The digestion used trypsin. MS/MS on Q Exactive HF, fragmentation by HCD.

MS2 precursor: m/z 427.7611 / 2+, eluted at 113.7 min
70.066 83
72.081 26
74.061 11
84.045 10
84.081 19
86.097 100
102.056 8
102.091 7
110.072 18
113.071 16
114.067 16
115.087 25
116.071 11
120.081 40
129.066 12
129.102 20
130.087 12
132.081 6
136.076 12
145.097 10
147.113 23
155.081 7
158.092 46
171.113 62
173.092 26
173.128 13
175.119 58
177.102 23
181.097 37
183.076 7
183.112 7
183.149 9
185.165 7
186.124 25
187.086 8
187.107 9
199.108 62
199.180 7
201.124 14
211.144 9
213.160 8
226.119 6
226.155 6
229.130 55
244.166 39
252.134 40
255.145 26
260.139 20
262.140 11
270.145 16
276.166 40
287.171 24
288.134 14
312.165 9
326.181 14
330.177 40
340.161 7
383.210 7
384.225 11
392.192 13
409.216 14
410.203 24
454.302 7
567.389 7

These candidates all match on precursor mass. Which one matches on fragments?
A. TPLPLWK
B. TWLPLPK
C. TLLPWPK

Option: B; peptide: TWLPLPK. Matching b and y ions: 2 for A, 5 for B and 2 for C.

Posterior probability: 0.90
Fragment assignments:
70.066 Imm-P
74.061 a1
84.081 Imm-K-17
86.097 Imm-L/I
129.102 y1-18
130.087 y1-17
147.113 y1
226.155 y2-18
244.166 y2
260.139 a2
288.134 b2
383.210 b3-18
454.302 y4
567.389 y5